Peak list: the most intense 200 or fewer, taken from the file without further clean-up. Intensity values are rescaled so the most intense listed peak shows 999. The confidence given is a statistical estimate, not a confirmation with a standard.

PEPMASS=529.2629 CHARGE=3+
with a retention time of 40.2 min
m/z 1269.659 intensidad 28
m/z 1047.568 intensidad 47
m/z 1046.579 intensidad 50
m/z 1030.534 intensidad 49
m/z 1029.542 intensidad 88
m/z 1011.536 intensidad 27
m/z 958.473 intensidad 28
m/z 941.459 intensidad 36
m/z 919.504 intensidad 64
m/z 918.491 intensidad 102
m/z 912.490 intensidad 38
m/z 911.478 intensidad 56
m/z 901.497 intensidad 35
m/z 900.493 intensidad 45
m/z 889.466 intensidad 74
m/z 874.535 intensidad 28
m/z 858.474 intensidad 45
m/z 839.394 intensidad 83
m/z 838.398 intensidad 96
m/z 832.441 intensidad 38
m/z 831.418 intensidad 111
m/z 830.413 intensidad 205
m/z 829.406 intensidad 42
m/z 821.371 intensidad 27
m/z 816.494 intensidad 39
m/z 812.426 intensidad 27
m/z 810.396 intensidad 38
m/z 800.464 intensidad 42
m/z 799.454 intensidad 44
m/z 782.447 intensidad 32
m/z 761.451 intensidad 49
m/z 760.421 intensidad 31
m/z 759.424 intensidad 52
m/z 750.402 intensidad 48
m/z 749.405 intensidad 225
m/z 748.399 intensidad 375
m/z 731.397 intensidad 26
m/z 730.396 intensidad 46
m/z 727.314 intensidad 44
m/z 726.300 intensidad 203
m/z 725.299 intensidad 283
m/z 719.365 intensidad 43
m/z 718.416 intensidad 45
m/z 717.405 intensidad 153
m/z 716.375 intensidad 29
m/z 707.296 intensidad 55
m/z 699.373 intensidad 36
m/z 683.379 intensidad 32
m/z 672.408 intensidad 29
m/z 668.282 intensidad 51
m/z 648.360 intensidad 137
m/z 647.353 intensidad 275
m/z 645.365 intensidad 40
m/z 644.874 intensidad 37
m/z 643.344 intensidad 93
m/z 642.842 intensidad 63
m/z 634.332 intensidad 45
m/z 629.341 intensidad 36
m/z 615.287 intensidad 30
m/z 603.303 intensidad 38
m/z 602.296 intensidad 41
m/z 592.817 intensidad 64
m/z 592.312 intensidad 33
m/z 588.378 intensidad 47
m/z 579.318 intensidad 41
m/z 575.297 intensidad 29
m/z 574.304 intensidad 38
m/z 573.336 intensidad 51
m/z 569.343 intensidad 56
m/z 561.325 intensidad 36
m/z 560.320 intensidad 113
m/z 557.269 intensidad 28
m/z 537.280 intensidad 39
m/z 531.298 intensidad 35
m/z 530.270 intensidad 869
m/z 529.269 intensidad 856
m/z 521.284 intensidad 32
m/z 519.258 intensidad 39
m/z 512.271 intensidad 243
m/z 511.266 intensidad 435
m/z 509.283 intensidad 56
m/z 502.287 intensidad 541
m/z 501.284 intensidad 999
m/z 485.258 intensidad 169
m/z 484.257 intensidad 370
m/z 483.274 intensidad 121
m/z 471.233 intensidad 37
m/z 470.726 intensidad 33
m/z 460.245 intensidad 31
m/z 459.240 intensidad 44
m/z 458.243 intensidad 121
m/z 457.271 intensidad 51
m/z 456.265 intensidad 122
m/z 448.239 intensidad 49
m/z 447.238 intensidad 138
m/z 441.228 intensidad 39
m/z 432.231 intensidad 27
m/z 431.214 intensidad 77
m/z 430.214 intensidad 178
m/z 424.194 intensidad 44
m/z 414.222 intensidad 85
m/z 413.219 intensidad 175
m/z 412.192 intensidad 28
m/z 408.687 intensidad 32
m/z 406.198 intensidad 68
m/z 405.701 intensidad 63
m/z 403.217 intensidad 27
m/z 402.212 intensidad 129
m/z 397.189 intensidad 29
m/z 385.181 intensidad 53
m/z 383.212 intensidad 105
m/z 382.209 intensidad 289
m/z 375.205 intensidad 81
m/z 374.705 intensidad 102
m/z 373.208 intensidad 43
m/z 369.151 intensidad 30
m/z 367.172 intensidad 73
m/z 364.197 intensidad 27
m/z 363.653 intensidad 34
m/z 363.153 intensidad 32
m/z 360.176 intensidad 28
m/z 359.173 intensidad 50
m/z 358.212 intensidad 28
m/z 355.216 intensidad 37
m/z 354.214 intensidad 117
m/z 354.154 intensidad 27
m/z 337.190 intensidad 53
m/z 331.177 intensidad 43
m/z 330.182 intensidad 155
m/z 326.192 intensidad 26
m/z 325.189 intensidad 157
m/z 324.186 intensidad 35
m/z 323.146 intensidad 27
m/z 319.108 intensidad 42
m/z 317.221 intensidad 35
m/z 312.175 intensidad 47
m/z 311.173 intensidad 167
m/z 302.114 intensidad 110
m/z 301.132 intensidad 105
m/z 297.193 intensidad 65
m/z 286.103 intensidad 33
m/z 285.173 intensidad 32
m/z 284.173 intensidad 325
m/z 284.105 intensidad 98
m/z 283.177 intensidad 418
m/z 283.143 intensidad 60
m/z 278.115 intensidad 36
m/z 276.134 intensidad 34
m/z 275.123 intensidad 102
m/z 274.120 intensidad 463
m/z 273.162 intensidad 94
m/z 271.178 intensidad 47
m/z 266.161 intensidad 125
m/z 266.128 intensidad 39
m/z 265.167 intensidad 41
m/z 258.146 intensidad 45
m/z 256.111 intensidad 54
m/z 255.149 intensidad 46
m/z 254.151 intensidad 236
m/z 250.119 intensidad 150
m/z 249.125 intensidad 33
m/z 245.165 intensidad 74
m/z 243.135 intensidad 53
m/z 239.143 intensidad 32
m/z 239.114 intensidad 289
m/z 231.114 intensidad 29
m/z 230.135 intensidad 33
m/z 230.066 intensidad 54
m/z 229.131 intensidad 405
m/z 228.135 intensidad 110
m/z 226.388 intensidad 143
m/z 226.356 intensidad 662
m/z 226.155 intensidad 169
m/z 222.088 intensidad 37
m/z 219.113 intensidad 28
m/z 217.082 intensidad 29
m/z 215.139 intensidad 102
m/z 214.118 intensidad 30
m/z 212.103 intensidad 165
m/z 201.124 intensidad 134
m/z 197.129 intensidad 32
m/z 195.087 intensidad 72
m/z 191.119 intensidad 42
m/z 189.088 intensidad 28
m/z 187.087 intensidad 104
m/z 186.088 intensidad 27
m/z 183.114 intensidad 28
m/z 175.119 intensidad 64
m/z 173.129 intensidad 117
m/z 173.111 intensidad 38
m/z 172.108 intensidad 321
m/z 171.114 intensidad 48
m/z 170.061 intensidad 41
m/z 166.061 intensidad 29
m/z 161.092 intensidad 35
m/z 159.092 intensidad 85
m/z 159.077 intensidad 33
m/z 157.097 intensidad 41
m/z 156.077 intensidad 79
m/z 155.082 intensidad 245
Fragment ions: y(2) +HK (284.173), y(3) +Y (447.238), y(4) +L (560.320), y(5) +S (647.353), y(5)++ (324.186), y(6) +T (748.399), y(6)++ (374.705), y(8) +GI (918.491), y(9) +Q (1046.579), y(10)++ +H (592.312), y(11)++ +T (642.842), b(2) +DW (302.114), b(5) +THQ (668.282), b(6) +G (725.299), b(6)++ (363.153), b(7) +I (838.398), y(2)-H2O (266.161), y(3)-NH3 (430.214), y(5)-H2O (629.341), y(6)-H2O (730.396), y(8)-H2O (900.493), y(9)-NH3 (1029.542), y(11)-NH3++ (634.332), b(2)-H2O (284.105), b(6)-H2O (707.296), b(6)-H2O++ (354.154), b(7)-NH3 (821.371), a(2) (274.120), a(7) (810.396), precursor+++ (529.269), internal-HQG (323.146), internal-THQ (367.172), internal-THQG (424.194), imm(W) (159.092), a(2) isotope (275.123), y(6)++ isotope (375.205), y(3)-NH3 isotope (431.214), y(3) isotope (448.239), y(4) isotope (561.325), y(11)++ isotope (643.344), y(5) isotope (648.360), b(6) isotope (726.300), y(6)-H2O isotope (731.397), y(6) isotope (749.405), y(6) 2nd isotope (750.402), b(7) isotope (839.394), y(8)-H2O isotope (901.497)
What it could be:
1. DWTHQGITSLYHK [firm]
Mods: none
Molecular formula: C72H104N20O21
Monoisotopic mass: 1584.7685 Da
Source protein: Phosphatidate phosphatase LPIN3 (LPIN3, Q9BQK8)
Protein positions: 665-677

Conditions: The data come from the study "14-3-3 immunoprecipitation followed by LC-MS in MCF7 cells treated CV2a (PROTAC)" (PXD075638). The specimen is from Homo sapiens. Recorded for this sample: strain: MCF7; material: cells; extract: pan-14-3-3 immunoprecipitation. Digestion of the proteins employed trypsin. Instrument = Orbitrap Exploris 480; fragmentation = HCD.